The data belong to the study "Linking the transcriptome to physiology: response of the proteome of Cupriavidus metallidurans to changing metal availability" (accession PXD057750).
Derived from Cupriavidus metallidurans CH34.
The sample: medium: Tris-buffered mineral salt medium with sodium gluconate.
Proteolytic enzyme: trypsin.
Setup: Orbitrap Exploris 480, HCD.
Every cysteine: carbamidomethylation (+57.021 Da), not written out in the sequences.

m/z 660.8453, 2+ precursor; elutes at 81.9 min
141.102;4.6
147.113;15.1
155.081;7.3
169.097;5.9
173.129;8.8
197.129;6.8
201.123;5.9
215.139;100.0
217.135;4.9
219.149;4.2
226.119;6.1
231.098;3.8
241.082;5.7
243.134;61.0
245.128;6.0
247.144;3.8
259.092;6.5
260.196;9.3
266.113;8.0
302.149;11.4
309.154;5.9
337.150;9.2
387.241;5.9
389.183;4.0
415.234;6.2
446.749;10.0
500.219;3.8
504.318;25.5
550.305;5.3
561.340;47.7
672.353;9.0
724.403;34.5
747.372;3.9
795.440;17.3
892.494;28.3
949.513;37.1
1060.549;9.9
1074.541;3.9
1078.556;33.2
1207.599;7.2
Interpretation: LEEGPAYGPFLK 0.99
Modified residues: none
Chemical formula: C63H93N13O18
Mass error: -0.1 ppm
Bond coverage: 10 of 11
Taxon: Cupriavidus metallidurans
Neutral mass: 1319.676 Da
Ions assigned: 141.102 (int(PA-CO)) | 147.113 (y(1)) | 155.081 (int(GP)) | 169.097 (int(PA)) | 215.139 (a(2)) | 217.135 (int(PF-CO)) | 226.119 (int(GPA)) | 231.098 (int(EE-CO)) | 241.082 (int(EE-H2O)) | 243.134 (b(2)) | 245.128 (int(PF)) | 259.092 (int(EE)) | 260.196 (y(2)) | 302.149 (int(GPF)) | 389.183 (int(GPAY)) | 415.234 (int(GPFL)) | 446.749 (y(8)^2) | 504.318 (y(4)) | 561.340 (y(5)) | 724.403 (y(6)) | 795.440 (y(7)) | 892.494 (y(8)) | 949.513 (y(9)) | 1060.549 (y(10)-H2O) | 1078.556 (y(10)) | 1207.599 (y(11))